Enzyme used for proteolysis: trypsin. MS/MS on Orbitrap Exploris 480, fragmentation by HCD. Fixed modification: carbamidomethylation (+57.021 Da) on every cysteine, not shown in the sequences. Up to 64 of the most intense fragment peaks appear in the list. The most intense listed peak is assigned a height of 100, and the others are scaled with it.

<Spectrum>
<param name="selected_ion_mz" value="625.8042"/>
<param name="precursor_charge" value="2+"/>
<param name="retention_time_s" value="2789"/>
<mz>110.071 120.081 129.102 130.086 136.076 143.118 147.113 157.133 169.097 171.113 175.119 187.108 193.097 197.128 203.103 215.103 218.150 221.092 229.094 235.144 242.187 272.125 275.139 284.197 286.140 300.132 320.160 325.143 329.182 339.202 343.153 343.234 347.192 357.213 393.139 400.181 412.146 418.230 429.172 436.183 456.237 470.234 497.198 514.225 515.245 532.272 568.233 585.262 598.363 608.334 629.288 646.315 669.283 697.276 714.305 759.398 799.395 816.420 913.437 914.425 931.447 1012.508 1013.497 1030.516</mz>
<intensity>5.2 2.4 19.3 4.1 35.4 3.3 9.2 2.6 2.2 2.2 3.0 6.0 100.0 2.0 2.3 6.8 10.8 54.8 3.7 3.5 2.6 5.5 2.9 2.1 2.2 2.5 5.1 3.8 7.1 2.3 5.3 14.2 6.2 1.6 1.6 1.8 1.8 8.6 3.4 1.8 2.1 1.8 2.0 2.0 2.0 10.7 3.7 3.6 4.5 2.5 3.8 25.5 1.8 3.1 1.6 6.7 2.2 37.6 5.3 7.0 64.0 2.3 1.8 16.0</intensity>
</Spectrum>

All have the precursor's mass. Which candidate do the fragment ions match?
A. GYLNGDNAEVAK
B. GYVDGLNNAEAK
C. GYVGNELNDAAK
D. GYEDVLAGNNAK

B
For the b and y ions, the match counts are 4 for A, 12 for B, 6 for C and 4 for D.

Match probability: 99%
Identified fragments: 147.113: y1, 218.150: y2, 347.192: y3, 418.230: y4, 532.272: y5, 646.315: y6, 759.398: y7, 816.420: y8, 931.447: y9, 1030.516: y10, 221.092: b2, 320.160: b3, 129.102: y1-H2O, 130.086: y1-NH3, 329.182: y3-H2O, 515.245: y5-NH3, 629.288: y6-NH3, 799.395: y8-NH3, 913.437: y9-H2O, 914.425: y9-NH3, 1012.508: y10-H2O, 1013.497: y10-NH3, 193.097: a2, 143.118: int(GL-CO), 171.113: int(GL), 187.108: int(VD-CO), 215.103: int(VD), 229.094: int(NN), 272.125: int(VDG), 286.140: int(DGL), 300.132: int(NNA), 400.181: int(DGLN), 429.172: int(NNAE), 136.076: imm Y